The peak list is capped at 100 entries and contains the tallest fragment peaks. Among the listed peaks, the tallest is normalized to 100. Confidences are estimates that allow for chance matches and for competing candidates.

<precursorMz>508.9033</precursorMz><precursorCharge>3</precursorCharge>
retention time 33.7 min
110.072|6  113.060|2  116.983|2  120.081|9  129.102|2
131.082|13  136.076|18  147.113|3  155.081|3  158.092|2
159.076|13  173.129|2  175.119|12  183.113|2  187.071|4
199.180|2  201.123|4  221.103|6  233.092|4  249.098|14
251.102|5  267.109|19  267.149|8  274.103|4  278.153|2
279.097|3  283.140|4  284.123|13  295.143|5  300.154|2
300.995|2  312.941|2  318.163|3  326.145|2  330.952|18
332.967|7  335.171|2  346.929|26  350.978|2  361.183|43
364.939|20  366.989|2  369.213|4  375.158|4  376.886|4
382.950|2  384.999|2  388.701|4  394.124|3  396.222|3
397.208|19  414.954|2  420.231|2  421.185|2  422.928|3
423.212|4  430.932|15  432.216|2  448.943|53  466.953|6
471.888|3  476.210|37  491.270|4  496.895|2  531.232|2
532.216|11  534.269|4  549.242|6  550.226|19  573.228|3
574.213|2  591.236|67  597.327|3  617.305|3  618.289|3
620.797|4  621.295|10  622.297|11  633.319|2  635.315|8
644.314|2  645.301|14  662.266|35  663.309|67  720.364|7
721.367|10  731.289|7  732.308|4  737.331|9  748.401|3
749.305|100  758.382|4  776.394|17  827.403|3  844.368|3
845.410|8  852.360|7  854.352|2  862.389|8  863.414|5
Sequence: EHPGQ[+0.9840]LLSADDGER
How sure: firm
Modifications: deamidation on Q5 | Chemical formula: C62H97N19O26 | Calculated monoisotopic mass: 1523.6852 Da | Error: +1.9 ppm | Intensity explained: 59% | Organism: Homo sapiens | Measured neutral mass: 1523.688 Da | Order taken from the database: E1-H2, P3-G4, G12-E13
Peak assignments: 175.119 is y(1), 361.183 is y(3), 476.210 is y(4), 591.236 is y(5), 749.305 is y(7), 375.158 is y(7)^2, 862.389 is y(8), 267.109 is b(2), 421.185 is b(4), 550.226 is b(5), 663.309 is b(6), 776.394 is b(7), 388.701 is b(7)^2, 432.216 is b(8)^2, 158.092 is y(1)-NH3, 573.228 is y(5)-H2O, 574.213 is y(5)-NH3, 731.289 is y(7)-H2O, 620.797 is y(12)-H2O^2, 249.098 is b(2)-H2O, 532.216 is b(5)-H2O, 645.301 is b(6)-H2O, 758.382 is b(7)-H2O, 845.410 is b(8)-H2O, 423.212 is b(8)-H2O^2, 635.315 is a(6), 748.401 is a(7), 131.082 is int. SA-CO, 155.081 is int. PG, 159.076 is int. SA, 173.129 is int. LS-CO, 183.113 is int. LS-H2O, 187.071 is int. GQ[+0.9840], 201.123 is int. LS, 274.103 is int. SAD, 284.123 is int. PGQ[+0.9840], 300.154 is int. GQ[+0.9840]L, 397.208 is int. PGQ[+0.9840]L, 597.327 is int. PGQ[+0.9840]LLS, 110.072 is immonium H

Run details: The specimen is from Homo sapiens. Proteins were proteolysed with trypsin. Fragmentation used: HCD.